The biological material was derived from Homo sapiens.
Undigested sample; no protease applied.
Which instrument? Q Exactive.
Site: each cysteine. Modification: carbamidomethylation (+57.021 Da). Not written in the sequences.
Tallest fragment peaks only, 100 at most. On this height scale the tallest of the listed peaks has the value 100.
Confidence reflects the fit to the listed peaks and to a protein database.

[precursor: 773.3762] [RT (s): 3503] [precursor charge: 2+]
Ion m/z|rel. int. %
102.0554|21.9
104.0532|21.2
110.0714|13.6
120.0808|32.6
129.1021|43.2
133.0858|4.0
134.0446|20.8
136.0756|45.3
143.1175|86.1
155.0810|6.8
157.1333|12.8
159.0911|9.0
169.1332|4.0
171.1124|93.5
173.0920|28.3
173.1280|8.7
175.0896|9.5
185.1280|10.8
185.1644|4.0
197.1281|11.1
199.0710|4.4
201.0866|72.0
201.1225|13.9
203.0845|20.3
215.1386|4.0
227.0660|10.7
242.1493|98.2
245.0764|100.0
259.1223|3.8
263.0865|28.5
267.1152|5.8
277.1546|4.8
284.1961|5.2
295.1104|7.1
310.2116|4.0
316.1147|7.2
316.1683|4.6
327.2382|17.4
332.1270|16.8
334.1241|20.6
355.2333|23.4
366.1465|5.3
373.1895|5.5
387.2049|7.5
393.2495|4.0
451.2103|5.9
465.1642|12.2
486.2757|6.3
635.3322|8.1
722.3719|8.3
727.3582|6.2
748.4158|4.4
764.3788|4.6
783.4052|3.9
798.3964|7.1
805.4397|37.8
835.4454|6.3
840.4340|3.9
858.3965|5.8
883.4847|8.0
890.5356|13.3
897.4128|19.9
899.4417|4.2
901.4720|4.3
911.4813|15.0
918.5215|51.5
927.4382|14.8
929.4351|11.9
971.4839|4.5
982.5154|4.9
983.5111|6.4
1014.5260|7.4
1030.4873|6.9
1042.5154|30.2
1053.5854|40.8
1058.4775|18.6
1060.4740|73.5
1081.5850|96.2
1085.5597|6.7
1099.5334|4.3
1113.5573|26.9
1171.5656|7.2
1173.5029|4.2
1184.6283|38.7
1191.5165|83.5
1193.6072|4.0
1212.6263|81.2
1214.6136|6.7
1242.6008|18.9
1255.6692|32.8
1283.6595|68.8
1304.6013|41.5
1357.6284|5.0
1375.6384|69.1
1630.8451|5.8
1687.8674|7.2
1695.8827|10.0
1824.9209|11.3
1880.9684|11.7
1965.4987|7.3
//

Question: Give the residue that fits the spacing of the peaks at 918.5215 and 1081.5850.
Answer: It works out to 163.0635, which fits tyrosine (Y) (residue mass 163.0633).

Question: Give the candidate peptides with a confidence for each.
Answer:
1. AVALMYRLYMAED, probability 99%

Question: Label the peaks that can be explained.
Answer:
102.0554,immonium E
104.0532,immonium M
134.0446,y1
136.0756,immonium Y
143.1175,a2
157.1333,int. AL-CO
171.1124,b2
173.0920,int. AE-CO
175.0896,int. MA-CO
185.1280,int. AL
201.0866,int. AE
203.0845,int. MA
242.1493,b3
245.0764,y2-H2O
263.0865,y2
267.1152,int. MY-CO
277.1546,int. LY
284.1961,int. VAL
295.1104,int. MY
316.1147,y3-H2O
316.1683,int. ALM
327.2382,a4
332.1270,int. MAE
334.1241,y3
355.2333,b4
366.1465,int. YMA
451.2103,int. MYR
465.1642,y4
486.2757,b5
805.4397,b7
897.4128,y7
918.5215,b8
1053.5854,a9
1060.4740,y8
1081.5850,b9
1173.5029,y9-H2O
1184.6283,a10
1191.5165,y9
1212.6263,b10
1255.6692,a11
1283.6595,b11
1304.6013,y10
1357.6284,y11-H2O
1375.6384,y11

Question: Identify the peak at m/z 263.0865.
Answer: m/z: 263.0865 | Ion: y2 | Description: the last 2 residues (ED), charge 1+

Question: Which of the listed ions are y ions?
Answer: y1, y2, y3, y4, y7, y8, y9, y10 and y11.

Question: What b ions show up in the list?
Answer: b2, b3, b4, b5, b7, b8, b9, b10 and b11.

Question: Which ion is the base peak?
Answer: At m/z 245.0764: y2-H2O, corresponding to the last 2 residues (ED), charge 1+ after loss of water.